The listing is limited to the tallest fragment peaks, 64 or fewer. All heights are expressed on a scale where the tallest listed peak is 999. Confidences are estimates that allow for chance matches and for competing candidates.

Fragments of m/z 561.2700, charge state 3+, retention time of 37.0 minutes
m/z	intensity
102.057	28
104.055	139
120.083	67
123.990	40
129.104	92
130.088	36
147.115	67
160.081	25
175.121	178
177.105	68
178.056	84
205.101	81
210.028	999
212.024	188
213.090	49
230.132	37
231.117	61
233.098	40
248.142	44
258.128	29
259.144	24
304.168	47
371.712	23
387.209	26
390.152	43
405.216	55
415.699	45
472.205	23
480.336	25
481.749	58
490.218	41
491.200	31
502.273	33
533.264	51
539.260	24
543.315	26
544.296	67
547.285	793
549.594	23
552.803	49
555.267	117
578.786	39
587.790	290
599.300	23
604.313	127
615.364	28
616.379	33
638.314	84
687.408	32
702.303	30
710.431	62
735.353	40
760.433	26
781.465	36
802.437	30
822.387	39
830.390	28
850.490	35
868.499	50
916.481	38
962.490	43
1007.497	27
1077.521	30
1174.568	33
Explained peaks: y1 = 147.115, y6 = 760.433, y8 = 962.490, y8++ = 481.749, y9 = 1077.521, y9++ = 539.260, y10 = 1174.568, y10++ = 587.790, y11++ = 638.314, y1-H2O = 129.104, y1-NH3 = 130.088, y6-H2O++ = 371.712, y10-H2O++ = 578.786, b2-H2O = 258.128, b3-NH3 = 390.152, b4-H2O = 490.218, b4-NH3 = 491.200, b6-H2O = 702.303, a2 = 248.142, p-H2O+++ = 555.267, immonium E = 102.057, immonium M = 104.055, immonium F = 120.083
Peptide: QFMTPDSDEEKNLK
Probability correct: 90%
Elemental formula: C71H112N18O27S; Precursor mass error: +12.9 ppm; Backbone bonds with an ion: 6 of 13; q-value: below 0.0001; Precursor neutral mass: 1680.788 Da; Order taken from the database: Q1-M3, S7-D8, E9-L13

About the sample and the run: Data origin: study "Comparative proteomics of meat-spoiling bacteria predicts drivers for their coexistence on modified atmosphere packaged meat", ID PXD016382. The sample: material: bacterial cells; medium: meat simulation medium; time: exponential growth phase. Enzyme used for proteolysis: trypsin. Tandem mass spectra were obtained on Q Exactive HF-X by means of HCD fragmentation.